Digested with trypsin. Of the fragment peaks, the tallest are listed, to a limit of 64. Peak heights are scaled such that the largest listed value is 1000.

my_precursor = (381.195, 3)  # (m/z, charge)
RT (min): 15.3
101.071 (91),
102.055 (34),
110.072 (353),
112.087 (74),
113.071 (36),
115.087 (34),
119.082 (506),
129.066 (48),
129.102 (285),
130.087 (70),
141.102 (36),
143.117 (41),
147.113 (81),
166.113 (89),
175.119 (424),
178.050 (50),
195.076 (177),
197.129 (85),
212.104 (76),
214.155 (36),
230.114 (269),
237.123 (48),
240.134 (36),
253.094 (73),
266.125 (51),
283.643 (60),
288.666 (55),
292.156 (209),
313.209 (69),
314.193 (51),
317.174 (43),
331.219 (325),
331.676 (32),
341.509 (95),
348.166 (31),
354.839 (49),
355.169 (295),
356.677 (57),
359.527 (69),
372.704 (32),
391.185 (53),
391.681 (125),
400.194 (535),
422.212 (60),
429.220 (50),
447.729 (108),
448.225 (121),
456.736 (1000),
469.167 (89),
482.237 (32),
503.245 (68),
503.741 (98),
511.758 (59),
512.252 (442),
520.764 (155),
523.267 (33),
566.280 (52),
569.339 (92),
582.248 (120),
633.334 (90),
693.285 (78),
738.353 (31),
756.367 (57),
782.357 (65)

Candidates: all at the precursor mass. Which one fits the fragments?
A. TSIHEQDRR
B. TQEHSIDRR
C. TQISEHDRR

Choice C, TQISEHDRR.

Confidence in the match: confident
Interpreted peaks: 175.119 = y1 +R, 331.219 = y2 +R, 166.113 = y2^2, 292.156 = y4^2 +HD, 356.677 = y5^2 +E, 400.194 = y6^2 +S, 456.736 = y7^2 +I, 520.764 = y8^2 +Q, 230.114 = b2 +TQ, 313.209 = y2-H2O, 314.193 = y2-NH3, 429.220 = y3-NH3, 566.280 = y4-NH3, 283.643 = y4-NH3^2, 348.166 = y5-NH3^2, 782.357 = y6-NH3, 391.185 = y6-H2O^2, 391.681 = y6-NH3^2, 447.729 = y7-H2O^2, 448.225 = y7-NH3^2, 511.758 = y8-H2O^2, 512.252 = y8-NH3^2, 212.104 = b2-H2O, 253.094 = int(HD), 469.167 = int(SEHD), 101.071 = imm Q, 102.055 = imm E, 110.072 = imm H, 112.087 = imm R-NH3